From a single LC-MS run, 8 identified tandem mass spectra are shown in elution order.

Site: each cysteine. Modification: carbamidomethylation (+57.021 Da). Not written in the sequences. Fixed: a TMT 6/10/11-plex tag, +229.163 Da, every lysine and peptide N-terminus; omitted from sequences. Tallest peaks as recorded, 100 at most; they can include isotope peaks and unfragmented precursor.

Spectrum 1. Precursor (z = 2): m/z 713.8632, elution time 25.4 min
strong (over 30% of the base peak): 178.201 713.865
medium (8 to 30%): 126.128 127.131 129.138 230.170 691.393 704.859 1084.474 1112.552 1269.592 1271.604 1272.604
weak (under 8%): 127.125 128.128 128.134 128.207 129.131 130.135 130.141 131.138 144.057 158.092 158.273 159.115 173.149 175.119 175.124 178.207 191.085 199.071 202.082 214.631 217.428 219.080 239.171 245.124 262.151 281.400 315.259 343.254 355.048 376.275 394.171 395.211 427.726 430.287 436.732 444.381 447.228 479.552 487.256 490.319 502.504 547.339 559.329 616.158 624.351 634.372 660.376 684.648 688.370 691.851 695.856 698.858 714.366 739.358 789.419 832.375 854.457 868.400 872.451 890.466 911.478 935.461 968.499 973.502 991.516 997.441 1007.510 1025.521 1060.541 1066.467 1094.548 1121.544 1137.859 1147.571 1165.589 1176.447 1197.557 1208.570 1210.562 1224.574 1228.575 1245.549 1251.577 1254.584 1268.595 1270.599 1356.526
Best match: LSEETTTSSSR
Probability: 0.99
Formula: C54[13C]4H100N15[15N]O25
Calculated monoisotopic mass: 1425.7150 Da
Precursor error: -2.2 ppm
Annotation:
y_1 +R: 175.12
y_2 +S: 262.15
y_7: 739.36
y_8 +E: 868.40
y_9 +E: 997.44
y_10 +S: 1084.47
b_1 +L: 343.25
b_2 +S: 430.29
b_3 +E: 559.33
b_4 +E: 688.37
b_5 +T: 789.42
b_6 +T: 890.47
b_7 +T: 991.52
y_1-17: 158.09
y_2-17: 245.12
y_10-18: 1066.47
b_6-18: 872.45
b_7-18: 973.50
b_8-18: 1060.54
b_9-18: 1147.57
a_1: 315.26
a_4: 660.38
p-18^2+: 704.86
p^2+: 713.87
intact tag: 230.17
tag reporter: 126.13
tag reporter: 127.13
tag reporter: 127.13
tag reporter: 128.13
tag reporter: 128.13
tag reporter: 129.13
tag reporter: 129.14
tag reporter: 130.14
tag reporter: 130.14
tag reporter: 131.14
p^2+ iso1: 714.37

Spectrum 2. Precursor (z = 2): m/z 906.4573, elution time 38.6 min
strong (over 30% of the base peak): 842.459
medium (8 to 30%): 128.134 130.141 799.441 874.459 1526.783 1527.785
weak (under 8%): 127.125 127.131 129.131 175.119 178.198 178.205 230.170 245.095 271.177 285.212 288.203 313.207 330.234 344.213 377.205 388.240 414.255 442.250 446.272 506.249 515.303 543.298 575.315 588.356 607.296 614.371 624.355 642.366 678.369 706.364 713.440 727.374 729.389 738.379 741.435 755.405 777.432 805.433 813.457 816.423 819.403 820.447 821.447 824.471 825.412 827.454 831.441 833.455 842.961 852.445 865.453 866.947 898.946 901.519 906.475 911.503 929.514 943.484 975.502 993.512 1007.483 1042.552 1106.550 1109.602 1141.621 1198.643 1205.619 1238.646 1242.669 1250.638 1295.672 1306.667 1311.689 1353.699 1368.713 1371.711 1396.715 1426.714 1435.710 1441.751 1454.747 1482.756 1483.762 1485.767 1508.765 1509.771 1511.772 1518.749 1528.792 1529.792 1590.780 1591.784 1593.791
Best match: M(ox)ETVVTSPM(ox)EGTIR
Probability: 0.90
Formula: C72[13C]4H131N18[15N]O27S2
Calculated monoisotopic mass: 1810.9008 Da
Precursor error: -0.4 ppm
Annotation:
y_1 +R: 175.12
y_2 +I: 288.20
y_4 +GT: 446.27
y_5 +E: 575.32
y_7 +PM(ox): 819.40
y_9 +TS: 1007.48
y_10 +V: 1106.55
y_11 +V: 1205.62
y_12 +T: 1306.67
y_13 +E: 1435.71
b_1 +M(ox): 377.21
b_2 +E: 506.25
b_3 +T: 607.30
b_4 +V: 706.36
b_5 +V: 805.43
b_7 +TS: 993.51
y_2-17: 271.18
y_7-64: 755.41
y_9-64: 943.48
y_10-64: 1042.55
y_11-64: 1141.62
y_12-64: 1242.67
y_13-64: 1371.71
b_2-64: 442.25
b_3-64: 543.30
b_4-64: 642.37
b_5-64: 741.44
b_7-64: 929.51
b_7-18: 975.50
a_4: 678.37
p-64^2+: 874.46
intact tag: 230.17
tag reporter: 127.13
tag reporter: 127.13
tag reporter: 128.13
tag reporter: 129.13
tag reporter: 130.14

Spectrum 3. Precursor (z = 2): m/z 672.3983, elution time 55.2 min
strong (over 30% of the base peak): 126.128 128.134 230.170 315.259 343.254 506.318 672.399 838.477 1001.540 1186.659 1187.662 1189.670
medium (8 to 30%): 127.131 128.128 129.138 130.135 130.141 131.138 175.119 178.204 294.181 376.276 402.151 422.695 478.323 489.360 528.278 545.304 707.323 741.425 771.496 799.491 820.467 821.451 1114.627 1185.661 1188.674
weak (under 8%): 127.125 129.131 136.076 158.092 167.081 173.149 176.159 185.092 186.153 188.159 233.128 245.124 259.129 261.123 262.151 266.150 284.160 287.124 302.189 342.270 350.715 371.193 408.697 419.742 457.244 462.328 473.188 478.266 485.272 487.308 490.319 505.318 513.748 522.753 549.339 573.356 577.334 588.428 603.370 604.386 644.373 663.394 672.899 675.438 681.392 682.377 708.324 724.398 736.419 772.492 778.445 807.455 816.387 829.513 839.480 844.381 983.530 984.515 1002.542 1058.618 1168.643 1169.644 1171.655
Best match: IYPPVPSVSR
Probability: 0.99
Formula: C60[13C]4H103N14[15N]O16
Calculated monoisotopic mass: 1342.7812 Da
Precursor error: +0.6 ppm
Annotation:
y_1 +R: 175.12
y_2 +S: 262.15
y_5 +PSV: 545.30
y_6 +V: 644.37
y_7 +P: 741.43
y_8 +P: 838.48
y_8^2+: 419.74
y_9 +Y: 1001.54
b_1 +I: 343.25
b_2 +Y: 506.32
b_3 +P: 603.37
b_5 +PV: 799.49
y_1-17: 158.09
y_2-17: 245.12
y_5-17: 528.28
y_7-17: 724.40
y_8-18: 820.47
y_8-17: 821.45
y_9-18: 983.53
y_9-17: 984.52
a_1: 315.26
a_2: 478.32
a_5: 771.50
p-18^2+: 663.39
p^2+: 672.40
int. PS-18: 167.08
int. PS: 185.09
int. YP-28: 233.13
int. YP: 261.12
int. VPS-18: 266.15
int. VPS: 284.16
int. PPV: 294.18
int. PSVS: 371.19
int. YPPV: 457.24
int. PPVPS: 478.27
int. PPVPSV: 577.33
imm Y: 136.08
intact tag: 230.17
tag reporter: 126.13
tag reporter: 127.13
tag reporter: 127.13
tag reporter: 128.13
tag reporter: 128.13
tag reporter: 129.13
tag reporter: 129.14
tag reporter: 130.14
tag reporter: 130.14
tag reporter: 131.14
p^2+ iso1: 672.90
y_8 iso1: 839.48
y_9 iso1: 1002.54
Likely interfering peptide: CTTDHISAAGPWLK, charge 3, m/z 672.36; its peaks: y_1 376.28, y_2 489.36, y_3 675.44, b_4 707.32, y_4 772.49, y_5 829.51, b_5 844.38, y_8 1058.62

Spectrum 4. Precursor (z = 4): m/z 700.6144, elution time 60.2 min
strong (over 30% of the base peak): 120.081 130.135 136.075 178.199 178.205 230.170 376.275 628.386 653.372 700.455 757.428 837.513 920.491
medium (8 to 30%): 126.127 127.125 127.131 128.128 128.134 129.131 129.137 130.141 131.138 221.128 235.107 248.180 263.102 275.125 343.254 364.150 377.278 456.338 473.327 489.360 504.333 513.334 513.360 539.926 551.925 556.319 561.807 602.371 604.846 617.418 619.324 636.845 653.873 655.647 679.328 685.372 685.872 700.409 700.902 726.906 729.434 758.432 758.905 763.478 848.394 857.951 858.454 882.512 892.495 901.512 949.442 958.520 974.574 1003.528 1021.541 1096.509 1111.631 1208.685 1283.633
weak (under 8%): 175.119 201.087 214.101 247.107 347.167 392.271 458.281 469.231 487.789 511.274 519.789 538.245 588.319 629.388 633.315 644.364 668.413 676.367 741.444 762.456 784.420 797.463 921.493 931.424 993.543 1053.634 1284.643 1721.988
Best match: LLGDEYTFDFPPHHHM(ox)IQK
Probability: 0.99
Formula: C124[13C]8H193N29[15N]2O34S
Calculated monoisotopic mass: 2798.4256 Da
Precursor error: +1.0 ppm
Organism: Mus musculus
Annotation:
y_1 +K: 376.28
y_2 +Q: 504.33
y_3 +I: 617.42
y_5 +HM(ox): 901.51
y_6^2+ +H: 519.79
y_7^2+ +H: 588.32
y_8^2+ +P: 636.85
y_9^2+ +P: 685.37
y_10^2+ +F: 758.91
b_1 +L: 343.25
b_2 +L: 456.34
b_3 +G: 513.36
b_4 +D: 628.39
b_5 +E: 757.43
b_6 +Y: 920.49
b_7 +T: 1021.54
b_9 +FD: 1283.63
b_15^3+: 679.33
y_4-64: 700.46
y_5-64: 837.51
y_6-64: 974.57
y_6-64^2+: 487.79
y_6-17^2+: 511.27
y_7-64: 1111.63
y_7-64^2+: 556.32
y_8-64: 1208.69
y_8-64^2+: 604.85
y_9-64^2+: 653.37
y_10-64^2+: 726.91
b_7-18: 1003.53
a_5: 729.43
a_6: 892.50
a_7: 993.54
int. FD-28: 235.11
int. FD: 263.10
int. HH: 275.13
int. TFD: 364.15
int. PPHH: 469.23
imm F: 120.08
imm Y: 136.08
intact tag: 230.17
tag reporter: 126.13
tag reporter: 127.13
tag reporter: 127.13
tag reporter: 128.13
tag reporter: 128.13
tag reporter: 129.13
tag reporter: 129.14
tag reporter: 130.14
tag reporter: 130.14
tag reporter: 131.14
y_1 iso1: 377.28
b_4 iso1: 629.39
y_9-64^2+ iso1: 653.87
y_9^2+ iso1: 685.87
b_5 iso1: 758.43
b_6 iso1: 921.49
b_9 iso1: 1284.64

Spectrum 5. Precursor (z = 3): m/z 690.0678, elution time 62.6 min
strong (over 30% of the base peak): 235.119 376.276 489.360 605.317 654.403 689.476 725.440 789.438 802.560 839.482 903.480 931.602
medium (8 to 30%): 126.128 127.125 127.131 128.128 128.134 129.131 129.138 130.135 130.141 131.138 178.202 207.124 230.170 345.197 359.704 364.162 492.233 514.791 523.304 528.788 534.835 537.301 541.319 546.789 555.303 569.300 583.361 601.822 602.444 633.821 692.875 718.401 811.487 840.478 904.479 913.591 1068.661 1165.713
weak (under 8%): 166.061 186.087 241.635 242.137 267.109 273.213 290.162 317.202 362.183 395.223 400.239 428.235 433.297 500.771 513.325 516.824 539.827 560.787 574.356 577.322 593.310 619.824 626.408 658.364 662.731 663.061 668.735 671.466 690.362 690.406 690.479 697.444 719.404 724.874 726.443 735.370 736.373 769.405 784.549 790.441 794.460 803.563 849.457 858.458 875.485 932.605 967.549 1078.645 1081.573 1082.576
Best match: DM(ox)LLANPHELSLLK
Probability: 0.99
Formula: C87[13C]8H160N20[15N]2O26S
Calculated monoisotopic mass: 2067.1804 Da
Precursor error: +0.6 ppm
Organism: Mus musculus
Annotation:
y_1 +K: 376.28
y_2 +L: 489.36
y_3 +L: 602.44
y_5 +LS: 802.56
y_6 +E: 931.60
y_7 +H: 1068.66
y_7^2+: 534.84
y_8 +P: 1165.71
y_8^2+: 583.36
b_1 +D: 345.20
b_2 +M(ox): 492.23
b_3 +L: 605.32
b_4 +L: 718.40
b_5 +A: 789.44
b_6 +N: 903.48
b_8^2+ +PH: 569.30
b_9^2+ +E: 633.82
y_4-18: 671.47
y_5-18: 784.55
y_6-18: 913.59
y_8-18^2+: 574.36
b_2-64: 428.24
b_3-64: 541.32
b_4-64: 654.40
b_5-64: 725.44
b_6-64: 839.48
b_8-17^2+: 560.79
b_11-18^2+: 724.87
a_1: 317.20
a_3: 577.32
a_4: 690.41
a_6: 875.49
p-64^3+: 668.74
int. AN: 186.09
int. PH-28: 207.12
int. PH: 235.12
int. HE: 267.11
int. PHE: 364.16
intact tag: 230.17
tag reporter: 126.13
tag reporter: 127.13
tag reporter: 127.13
tag reporter: 128.13
tag reporter: 128.13
tag reporter: 129.13
tag reporter: 129.14
tag reporter: 130.14
tag reporter: 130.14
tag reporter: 131.14
b_4 iso1: 719.40
b_5-64 iso1: 726.44
b_5 iso1: 790.44
y_5 iso1: 803.56
b_6-64 iso1: 840.48
b_6 iso1: 904.48
y_6 iso1: 932.61

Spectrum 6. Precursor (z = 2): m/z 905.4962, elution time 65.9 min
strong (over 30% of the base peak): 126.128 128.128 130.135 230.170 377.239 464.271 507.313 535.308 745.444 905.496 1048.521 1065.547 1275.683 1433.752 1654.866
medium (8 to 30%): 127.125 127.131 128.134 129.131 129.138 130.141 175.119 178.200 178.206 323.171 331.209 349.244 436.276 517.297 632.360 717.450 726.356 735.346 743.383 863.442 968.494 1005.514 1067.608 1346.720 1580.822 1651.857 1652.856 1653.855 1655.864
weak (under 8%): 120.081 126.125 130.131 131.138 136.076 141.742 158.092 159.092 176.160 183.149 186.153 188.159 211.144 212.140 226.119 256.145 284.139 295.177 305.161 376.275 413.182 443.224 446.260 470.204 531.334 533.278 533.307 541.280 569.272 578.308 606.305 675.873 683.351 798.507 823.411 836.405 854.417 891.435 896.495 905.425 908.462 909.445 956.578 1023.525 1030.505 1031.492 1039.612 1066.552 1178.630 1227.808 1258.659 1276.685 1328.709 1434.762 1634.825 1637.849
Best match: FSAPLPPQPWEGVR
Probability: 0.99
Formula: C83[13C]4H129N20[15N]O21
Calculated monoisotopic mass: 1808.9776 Da
Precursor error: +0.1 ppm
Annotation:
y_1 +R: 175.12
y_3 +GV: 331.21
y_6 +PWE: 743.38
y_8 +PQ: 968.49
y_9 +P: 1065.55
y_9^2+: 533.28
y_10 +L: 1178.63
y_11 +P: 1275.68
y_12 +A: 1346.72
y_13 +S: 1433.75
b_1 +F: 377.24
b_2 +S: 464.27
b_3 +A: 535.31
b_4 +P: 632.36
b_5 +L: 745.44
b_8 +PPQ: 1067.61
y_1-17: 158.09
y_4-17: 443.22
y_6-17: 726.36
y_7-17: 854.42
y_9-17: 1048.52
y_11-17: 1258.66
y_12-18: 1328.71
b_2-18: 446.26
b_3-18: 517.30
a_1: 349.24
a_2: 436.28
a_3: 507.31
a_5: 717.45
a_8: 1039.61
p-18^2+: 896.50
p^2+: 905.50
int. PL-28: 183.15
int. PL: 211.14
int. PQ: 226.12
int. PW-28: 256.15
int. PW: 284.14
int. PPQ: 323.17
int. PWE: 413.18
int. PWEG: 470.20
int. PLPPQ: 533.31
int. PWEGV: 569.27
int. PPQPW: 606.31
int. PPQPWE: 735.35
imm F: 120.08
imm W: 159.09
intact tag: 230.17
tag reporter: 126.13
tag reporter: 126.13
tag reporter: 127.13
tag reporter: 127.13
tag reporter: 128.13
tag reporter: 128.13
tag reporter: 129.13
tag reporter: 129.14
tag reporter: 130.13
tag reporter: 130.14
tag reporter: 130.14
tag reporter: 131.14
y_9 iso1: 1066.55
y_11 iso1: 1276.69
y_13 iso1: 1434.76

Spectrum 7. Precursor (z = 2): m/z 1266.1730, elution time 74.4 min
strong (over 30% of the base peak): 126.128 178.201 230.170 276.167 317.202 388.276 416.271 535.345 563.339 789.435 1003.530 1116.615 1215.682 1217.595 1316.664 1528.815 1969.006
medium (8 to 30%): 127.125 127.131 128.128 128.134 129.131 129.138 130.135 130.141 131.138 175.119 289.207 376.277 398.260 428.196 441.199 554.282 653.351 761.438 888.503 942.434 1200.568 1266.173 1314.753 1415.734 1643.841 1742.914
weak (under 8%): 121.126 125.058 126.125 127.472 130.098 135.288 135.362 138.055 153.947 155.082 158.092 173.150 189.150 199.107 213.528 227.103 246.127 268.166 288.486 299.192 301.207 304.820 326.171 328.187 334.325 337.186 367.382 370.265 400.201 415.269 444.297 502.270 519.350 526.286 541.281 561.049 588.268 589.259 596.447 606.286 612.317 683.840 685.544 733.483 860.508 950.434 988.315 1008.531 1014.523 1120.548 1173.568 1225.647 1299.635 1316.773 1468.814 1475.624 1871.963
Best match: SVFPEVDIVVPGICIANTDTR
Probability: 0.99
Formula: C109[13C]4H184N27[15N]O35S
Calculated monoisotopic mass: 2530.3304 Da
Precursor error: +0.4 ppm
Organism: Mus musculus
Annotation:
y_1 +R: 175.12
y_2 +T: 276.17
y_5 +NTD: 606.29
y_8 +CIA: 950.43
y_10 +GI: 1120.55
y_11 +P: 1217.60
y_12 +V: 1316.66
y_13 +V: 1415.73
y_14 +I: 1528.82
y_15 +D: 1643.84
y_16 +V: 1742.91
y_17 +E: 1871.96
y_18 +P: 1969.01
b_1 +S: 317.20
b_2 +V: 416.27
b_3 +F: 563.34
b_5 +PE: 789.44
b_6 +V: 888.50
b_7 +D: 1003.53
b_8 +I: 1116.62
b_9 +V: 1215.68
b_10 +V: 1314.75
b_12 +PG: 1468.81
y_1-17: 158.09
y_5-18: 588.27
y_5-17: 589.26
y_11-17: 1200.57
y_12-17: 1299.64
b_2-18: 398.26
a_1: 289.21
a_2: 388.28
a_3: 535.35
a_5: 761.44
a_6: 860.51
p^2+: 1266.17
int. PG: 155.08
int. PE-28: 199.11
int. PE: 227.10
int. PGI: 268.17
int. PEV: 326.17
int. VDI: 328.19
int. PGIC: 428.20
int. PEVD: 441.20
int. PGICI: 541.28
int. PEVDI: 554.28
int. PGICIA: 612.32
int. PEVDIV: 653.35
intact tag: 230.17
tag reporter: 126.13
tag reporter: 126.13
tag reporter: 127.13
tag reporter: 127.13
tag reporter: 128.13
tag reporter: 128.13
tag reporter: 129.13
tag reporter: 129.14
tag reporter: 130.14
tag reporter: 130.14
tag reporter: 131.14

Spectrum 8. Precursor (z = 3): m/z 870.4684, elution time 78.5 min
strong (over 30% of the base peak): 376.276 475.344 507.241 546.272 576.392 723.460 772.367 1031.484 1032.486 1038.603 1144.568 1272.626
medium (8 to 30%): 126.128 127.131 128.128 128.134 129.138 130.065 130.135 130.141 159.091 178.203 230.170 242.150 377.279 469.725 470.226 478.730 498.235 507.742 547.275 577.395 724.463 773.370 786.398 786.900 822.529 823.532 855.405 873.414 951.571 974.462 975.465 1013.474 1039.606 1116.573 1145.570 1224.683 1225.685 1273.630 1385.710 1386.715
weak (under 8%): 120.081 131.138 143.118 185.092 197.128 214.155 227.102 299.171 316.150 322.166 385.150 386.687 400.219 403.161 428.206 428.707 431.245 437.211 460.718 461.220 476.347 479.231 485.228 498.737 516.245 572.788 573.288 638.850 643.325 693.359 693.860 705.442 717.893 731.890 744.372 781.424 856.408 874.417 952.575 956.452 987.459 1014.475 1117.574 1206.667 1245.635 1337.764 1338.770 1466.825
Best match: GGSDPETTGIQIWSEVFTVK
Probability: 0.99
Formula: C112[13C]8H187N25[15N]2O37
Calculated monoisotopic mass: 2608.3790 Da
Precursor error: +1.7 ppm
Organism: Mus musculus
Annotation:
y_1 +K: 376.28
y_2 +V: 475.34
y_3 +T: 576.39
y_4 +F: 723.46
y_5 +V: 822.53
y_6 +E: 951.57
y_7 +S: 1038.60
y_8 +W: 1224.68
y_9 +I: 1337.76
b_3 +GGS: 431.25
b_4 +D: 546.27
b_5 +P: 643.33
b_6 +E: 772.37
b_7 +T: 873.41
b_8 +T: 974.46
b_9 +G: 1031.48
b_10 +I: 1144.57
b_11 +Q: 1272.63
b_12 +I: 1385.71
y_8-18: 1206.67
b_7-18: 855.41
b_8-18: 956.45
b_9-18: 1013.47
a_6: 744.37
a_10: 1116.57
int. IQ-28: 214.16
int. PE: 227.10
int. IQ: 242.15
int. GIQ: 299.17
int. SEV: 316.15
int. WSE-18: 385.15
int. TGIQ: 400.22
int. WSE: 403.16
int. IWSE: 516.25
imm F: 120.08
imm W: 159.09
intact tag: 230.17
tag reporter: 126.13
tag reporter: 127.13
tag reporter: 128.13
tag reporter: 128.13
tag reporter: 129.14
tag reporter: 130.14
tag reporter: 130.14
tag reporter: 131.14
y_1 iso1: 377.28
y_2 iso1: 476.35
b_4 iso1: 547.28
y_3 iso1: 577.40
y_4 iso1: 724.46
b_6 iso1: 773.37
y_5 iso1: 823.53
b_7-18 iso1: 856.41
b_7 iso1: 874.42
y_6 iso1: 952.58
b_8 iso1: 975.47
b_9-18 iso1: 1014.48
b_9 iso1: 1032.49
y_7 iso1: 1039.61
a_10 iso1: 1117.57
b_10 iso1: 1145.57
y_8 iso1: 1225.69
b_11 iso1: 1273.63
y_9 iso1: 1338.77
b_12 iso1: 1386.72

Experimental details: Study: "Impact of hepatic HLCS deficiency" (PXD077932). The specimen is from Mus musculus. Conditions of this sample: run type: fraction series; material: liver; genotype: Hlcs floxed; time: 24 h fasted; tmt mix: eGFP-injected control and iCre-injected Hlcs liver knockout; fraction: 8. Protease: trypsin. The measurements used Orbitrap Fusion Lumos as the mass spectrometer and HCD for fragmentation.